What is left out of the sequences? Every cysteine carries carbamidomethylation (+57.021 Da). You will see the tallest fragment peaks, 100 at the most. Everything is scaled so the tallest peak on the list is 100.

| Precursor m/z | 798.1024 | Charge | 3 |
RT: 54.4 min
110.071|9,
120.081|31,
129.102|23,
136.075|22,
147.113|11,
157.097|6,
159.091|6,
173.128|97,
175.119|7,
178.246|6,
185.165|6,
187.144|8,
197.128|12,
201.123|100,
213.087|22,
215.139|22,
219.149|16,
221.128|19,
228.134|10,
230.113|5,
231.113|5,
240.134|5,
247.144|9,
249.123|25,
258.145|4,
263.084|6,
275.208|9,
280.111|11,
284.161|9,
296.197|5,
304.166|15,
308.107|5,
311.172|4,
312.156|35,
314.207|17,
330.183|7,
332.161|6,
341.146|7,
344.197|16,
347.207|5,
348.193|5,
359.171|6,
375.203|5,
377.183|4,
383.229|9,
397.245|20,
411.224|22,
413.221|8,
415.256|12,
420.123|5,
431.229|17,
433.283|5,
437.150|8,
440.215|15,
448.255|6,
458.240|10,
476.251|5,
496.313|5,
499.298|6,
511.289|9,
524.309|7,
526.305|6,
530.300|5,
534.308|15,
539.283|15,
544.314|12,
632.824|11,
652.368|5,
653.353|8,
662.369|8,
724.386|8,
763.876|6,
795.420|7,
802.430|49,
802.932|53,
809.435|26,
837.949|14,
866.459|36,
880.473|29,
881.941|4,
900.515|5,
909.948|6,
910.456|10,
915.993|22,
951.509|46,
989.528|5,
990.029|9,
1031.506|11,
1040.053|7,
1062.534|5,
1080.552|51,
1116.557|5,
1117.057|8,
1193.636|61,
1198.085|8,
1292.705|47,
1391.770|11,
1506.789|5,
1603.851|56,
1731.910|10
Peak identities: {"147.113": "y1 +K", "275.208": "y2 +K", "534.308": "y4 +CV", "662.369": "y5 +Q", "809.435": "y6 +F", "880.473": "y7 +A", "951.509": "y8 +A", "1080.552": "y9 +E", "1193.636": "y10 +L", "1292.705": "y11 +V", "1391.770": "y12 +V", "1506.789": "y13 +D", "1603.851": "y14 +P", "802.430": "y14(2+)", "837.949": "y15(2+) +A", "1731.910": "y16 +G", "866.459": "y16(2+)", "915.993": "y17(2+) +V", "989.528": "y18(2+) +F", "1040.053": "y19(2+) +T", "201.123": "b2 +TV", "314.207": "b3 +I", "415.256": "b4 +T", "129.102": "y1-H2O", "1062.534": "y9-H2O", "296.197": "b3-H2O", "397.245": "b4-H2O", "544.314": "b5-H2O", "173.128": "a2", "157.097": "internal-VG", "187.144": "internal-IT-CO", "197.128": "internal-IT-H2O", "213.087": "internal-PD", "215.139": "internal-IT", "219.149": "internal-FV-CO", "221.128": "internal-TF-CO", "228.134": "internal-VGA", "231.113": "internal-TF-H2O", "247.144": "internal-FV", "249.123": "internal-TF", "304.166": "internal-FVG", "312.156": "internal-PDV", "330.183": "internal-TFV-H2O", "341.146": "internal-GAPD", "348.193": "internal-TFV", "375.203": "internal-FVGA", "411.224": "internal-PDVV", "524.309": "internal-PDVVL", "653.353": "internal-PDVVLE", "120.081": "imm. F", "802.932": "y14(2+)+i", "990.029": "y18(2+)+i"}
Peptide call: TVITFVGAPDVVLEAAFQCVKK (99%)
Modified residues: only the fixed ones
Molecular formula: C110H178N26O31S
Error: -0.8 ppm
Matched intensity: 76%
Bonds covered: 19 of 21
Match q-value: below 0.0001
Order not fixed by the main ion series: T1-V2, C19-V20

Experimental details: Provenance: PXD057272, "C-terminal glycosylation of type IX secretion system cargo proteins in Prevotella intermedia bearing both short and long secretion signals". The analysed material came from Prevotella intermedia ATCC 25611 = DSM 20706. Sample details: strain: ATCC 25611; medium: brain-heart infusion and tryptic soy broth with hemin, vitamin K and cysteine; time: 24 h growth. Digestion of the proteins employed trypsin. Data acquired on Orbitrap Fusion Lumos.